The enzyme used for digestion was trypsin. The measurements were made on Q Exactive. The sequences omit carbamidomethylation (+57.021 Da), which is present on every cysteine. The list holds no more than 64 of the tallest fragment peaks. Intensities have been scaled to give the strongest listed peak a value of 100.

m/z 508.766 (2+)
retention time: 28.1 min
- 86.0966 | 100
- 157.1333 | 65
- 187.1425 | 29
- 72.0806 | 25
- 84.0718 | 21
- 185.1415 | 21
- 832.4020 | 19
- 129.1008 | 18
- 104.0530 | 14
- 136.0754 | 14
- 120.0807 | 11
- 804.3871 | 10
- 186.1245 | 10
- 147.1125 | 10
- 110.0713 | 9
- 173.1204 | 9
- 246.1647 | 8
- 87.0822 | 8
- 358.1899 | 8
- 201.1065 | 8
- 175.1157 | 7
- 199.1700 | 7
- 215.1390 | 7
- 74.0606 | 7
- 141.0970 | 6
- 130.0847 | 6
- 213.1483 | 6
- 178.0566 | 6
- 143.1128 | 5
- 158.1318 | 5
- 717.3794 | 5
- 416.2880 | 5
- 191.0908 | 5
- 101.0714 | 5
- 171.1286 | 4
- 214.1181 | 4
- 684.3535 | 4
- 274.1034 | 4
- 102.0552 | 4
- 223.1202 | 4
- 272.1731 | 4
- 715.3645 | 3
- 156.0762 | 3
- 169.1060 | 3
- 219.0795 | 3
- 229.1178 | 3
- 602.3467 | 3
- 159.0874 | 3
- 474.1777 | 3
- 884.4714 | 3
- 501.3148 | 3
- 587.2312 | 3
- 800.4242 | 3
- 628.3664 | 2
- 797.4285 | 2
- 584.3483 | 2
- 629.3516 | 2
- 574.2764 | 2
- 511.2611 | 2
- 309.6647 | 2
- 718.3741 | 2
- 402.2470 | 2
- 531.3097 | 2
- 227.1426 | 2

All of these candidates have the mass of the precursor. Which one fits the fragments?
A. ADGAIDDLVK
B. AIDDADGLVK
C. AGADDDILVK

Which one? B, AIDDADGLVK. The matched b and y ions number 1 for A, 6 for B and 1 for C.

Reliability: near certain
Fragment matches:
72.0806: imm(V)
86.0966: imm(L/I)
129.1008: y1-H2O+
130.0847: y1-NH3+
147.1125: y1+
157.1333: a2+
229.1178: int ID
416.2880: y4+
531.3097: y5+
584.3483: y6-H2O+
602.3467: y6+
717.3794: y7+
832.4020: y8+